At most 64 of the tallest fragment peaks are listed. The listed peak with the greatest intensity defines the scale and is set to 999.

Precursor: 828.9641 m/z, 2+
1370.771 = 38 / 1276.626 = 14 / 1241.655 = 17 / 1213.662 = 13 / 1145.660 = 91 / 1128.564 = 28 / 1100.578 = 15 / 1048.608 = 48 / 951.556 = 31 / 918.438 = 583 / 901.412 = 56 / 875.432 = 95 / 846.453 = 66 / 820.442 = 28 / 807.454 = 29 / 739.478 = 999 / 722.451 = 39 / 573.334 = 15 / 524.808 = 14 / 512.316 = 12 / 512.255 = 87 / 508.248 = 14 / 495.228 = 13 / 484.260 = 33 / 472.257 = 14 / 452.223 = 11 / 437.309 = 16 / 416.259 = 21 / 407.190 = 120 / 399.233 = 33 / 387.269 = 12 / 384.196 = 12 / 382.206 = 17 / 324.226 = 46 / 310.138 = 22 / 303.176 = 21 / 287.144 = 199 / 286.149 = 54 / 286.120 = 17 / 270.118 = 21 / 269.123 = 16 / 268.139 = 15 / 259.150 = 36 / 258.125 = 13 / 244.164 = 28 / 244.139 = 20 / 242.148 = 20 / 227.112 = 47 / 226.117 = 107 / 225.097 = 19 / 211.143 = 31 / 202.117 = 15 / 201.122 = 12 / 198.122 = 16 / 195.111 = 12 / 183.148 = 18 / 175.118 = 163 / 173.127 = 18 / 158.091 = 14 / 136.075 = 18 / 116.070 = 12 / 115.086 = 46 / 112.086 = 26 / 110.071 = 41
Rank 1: [+43.0058]-SRPQPPPDPLLLQR
Estimated probability: 99%
Theoretical neutral mass: 1655.9107 Da; Protein match: Fermitin family homolog 3 (FERMT3, Q86UX7); Protein positions: 199-212; Organism: Homo sapiens
Fragment ions: y1 +R at 175.118, y2 +Q at 303.176, y3 +L at 416.259, y6 +PLL at 739.478, y8 +PD at 951.556, y9 +P at 1048.608, y9^2 at 524.808, y10 +P at 1145.660, y10^2 at 573.334, y12 +PQ at 1370.771, b2 +[+43.0058]-SR at 287.144, b3 +P at 384.196, b4 +Q at 512.255, b8 at 918.438, b9^2 +P at 508.248, b10 +L at 1128.564, b11 +L at 1241.655, y1-NH3 at 158.091, y2-NH3 at 286.149, y3-NH3 at 399.233, y4-NH3 at 512.316, y6-NH3 at 722.451, b2-NH3 at 270.118, b4-NH3 at 495.228, b8-NH3 at 901.412, a2 at 259.150, a4 at 484.260, a10 at 1100.578, a11 at 1213.662, p-NH3^2 at 820.442, internal PL-CO at 183.148, internal PP at 195.111, internal PQ-CO at 198.122, internal PL at 211.143, internal PQ at 226.117, internal LQ at 242.148, internal PPD at 310.138, internal PLL at 324.226, internal PPPD at 407.190, internal PLLL at 437.309, imm. R-NH3 at 112.086

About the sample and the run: The sample derives from Homo sapiens. Experimental condition: clinical group: histologically normal; time: adult; material: platelets; extract: basic reversed-phase peptide fractionation; method: basic reversed-phase fractionation, LTQ Orbitrap Velos; fraction: 07. The experiment used HCD for fragmentation.